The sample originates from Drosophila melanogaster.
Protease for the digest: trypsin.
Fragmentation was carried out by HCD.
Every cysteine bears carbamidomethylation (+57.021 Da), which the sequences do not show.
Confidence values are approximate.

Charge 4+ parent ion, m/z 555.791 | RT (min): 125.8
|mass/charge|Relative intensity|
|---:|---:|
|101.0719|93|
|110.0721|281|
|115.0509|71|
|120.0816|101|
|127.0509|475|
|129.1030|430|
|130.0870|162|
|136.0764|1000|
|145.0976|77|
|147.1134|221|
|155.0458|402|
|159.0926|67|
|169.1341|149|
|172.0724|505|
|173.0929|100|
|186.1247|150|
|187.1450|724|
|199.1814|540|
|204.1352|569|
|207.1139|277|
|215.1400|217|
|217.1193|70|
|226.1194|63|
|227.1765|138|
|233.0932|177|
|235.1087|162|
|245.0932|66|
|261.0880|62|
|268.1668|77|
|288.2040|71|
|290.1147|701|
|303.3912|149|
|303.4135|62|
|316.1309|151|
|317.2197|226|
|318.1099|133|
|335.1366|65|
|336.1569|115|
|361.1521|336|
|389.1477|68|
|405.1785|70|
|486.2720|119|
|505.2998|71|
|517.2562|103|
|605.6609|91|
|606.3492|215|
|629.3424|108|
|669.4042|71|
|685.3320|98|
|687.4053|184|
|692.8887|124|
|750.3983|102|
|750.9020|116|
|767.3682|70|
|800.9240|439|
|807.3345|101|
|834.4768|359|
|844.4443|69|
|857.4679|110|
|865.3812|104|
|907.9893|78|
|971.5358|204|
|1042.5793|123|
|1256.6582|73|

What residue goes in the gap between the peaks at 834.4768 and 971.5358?
The observed gap, 137.0590, agrees with the residue mass of histidine (H), 137.0589.

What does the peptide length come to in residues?
The peptide is 20 residues long.

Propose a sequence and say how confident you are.
GNYATLTDKDVAHFEQLLGK [99%]

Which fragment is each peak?
101.0719 (Imm-Q), 110.0721 (Imm-H), 120.0816 (Imm-F), 129.1030 (y1-H2O), 130.0870 (y1-NH3), 136.0764 (Imm-Y), 145.0976 (int AT-CO), 147.1134 (y1), 155.0458 (b2-NH3), 172.0724 (b2), 173.0929 (int AT), 186.1247 (y2-H2O), 187.1450 (int TL-CO), 199.1814 (int LL-CO), 204.1352 (y2), 207.1139 (int YA-CO), 215.1400 (int TL), 227.1765 (int LL), 235.1087 (int YA), 317.2197 (y3), 318.1099 (b3-NH3), 335.1366 (b3), 336.1569 (int YAT), 389.1477 (b4-NH3), 405.1785 (int FEQ), 486.2720 (y8²⁺), 605.6609 (y16³⁺), 629.3424 (y17³⁺), 685.3320 (b13-NH3²⁺), 687.4053 (y6), 692.8887 (y12²⁺), 750.3983 (y13²⁺), 750.9020 (y13²⁺ isotope), 767.3682 (b14²⁺), 800.9240 (y14²⁺), 834.4768 (y7), 857.4679 (y15²⁺), 907.9893 (y16²⁺), 971.5358 (y8), 1042.5793 (y9), 1256.6582 (y11)

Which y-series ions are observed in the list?
y1, y2, y3, y6, y7, y8, y9, y11, y12, y13, y14, y15, y16 and y17.

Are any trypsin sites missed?
The peptide has 1, after K9.